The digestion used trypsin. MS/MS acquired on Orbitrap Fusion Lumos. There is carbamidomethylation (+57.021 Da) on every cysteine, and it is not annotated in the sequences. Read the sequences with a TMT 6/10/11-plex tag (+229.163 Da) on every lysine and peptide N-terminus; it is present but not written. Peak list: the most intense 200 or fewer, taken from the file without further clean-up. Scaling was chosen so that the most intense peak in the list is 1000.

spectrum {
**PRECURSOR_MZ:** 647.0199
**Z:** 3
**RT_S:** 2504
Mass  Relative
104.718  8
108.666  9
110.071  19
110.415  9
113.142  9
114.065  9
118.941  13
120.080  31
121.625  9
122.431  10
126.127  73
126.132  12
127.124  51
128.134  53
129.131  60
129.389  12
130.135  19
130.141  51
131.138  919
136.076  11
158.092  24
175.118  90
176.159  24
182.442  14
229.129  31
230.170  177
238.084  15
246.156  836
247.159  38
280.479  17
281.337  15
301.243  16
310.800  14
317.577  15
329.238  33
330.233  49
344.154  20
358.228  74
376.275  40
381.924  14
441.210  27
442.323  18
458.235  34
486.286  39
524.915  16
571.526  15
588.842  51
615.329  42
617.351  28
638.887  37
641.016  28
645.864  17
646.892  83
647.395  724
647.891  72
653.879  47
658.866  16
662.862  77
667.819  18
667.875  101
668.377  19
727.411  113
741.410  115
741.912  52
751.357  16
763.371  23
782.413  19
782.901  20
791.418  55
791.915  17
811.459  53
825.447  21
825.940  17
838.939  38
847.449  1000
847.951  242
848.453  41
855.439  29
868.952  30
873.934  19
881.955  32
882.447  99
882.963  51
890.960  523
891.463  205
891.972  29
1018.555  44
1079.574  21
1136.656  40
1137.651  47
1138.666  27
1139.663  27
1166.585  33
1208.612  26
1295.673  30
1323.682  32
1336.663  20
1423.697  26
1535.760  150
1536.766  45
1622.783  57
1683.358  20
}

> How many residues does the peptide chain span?
It has 13 residues.

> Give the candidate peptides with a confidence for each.
QQEGFKGTFPDAR
Confidence in the match: 0.99

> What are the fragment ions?
y1: 175.118
y2: 246.156
y4: 458.235
y7: 763.371
y10++: 662.862
y12++: 791.418
b1: 358.228
b2: 486.286
b3: 615.329
b6++: 588.842
b7++: 617.351
b8++: 667.875
b9++: 741.410
b11++: 847.449
b12++: 882.963
y1-NH3: 158.092
y2-NH3: 229.129
y3-NH3: 344.154
y4-NH3: 441.210
y12-H2O++: 782.413
y12-NH3++: 782.901
b8-H2O++: 658.866
b11-NH3++: 838.939
a1: 330.233
precursor-H2O+++: 641.016
immonium F: 120.080
whole tag: 230.170
reporter ion: 126.127
reporter ion: 126.132
reporter ion: 127.124
reporter ion: 128.134
reporter ion: 129.131
reporter ion: 130.135
reporter ion: 130.141
reporter ion: 131.138
y2 isotope: 247.159
b8++ isotope: 668.377
b9++ isotope: 741.912
y12++ isotope: 791.915
b11++ isotope: 847.951
b11++ 2nd isotope: 848.453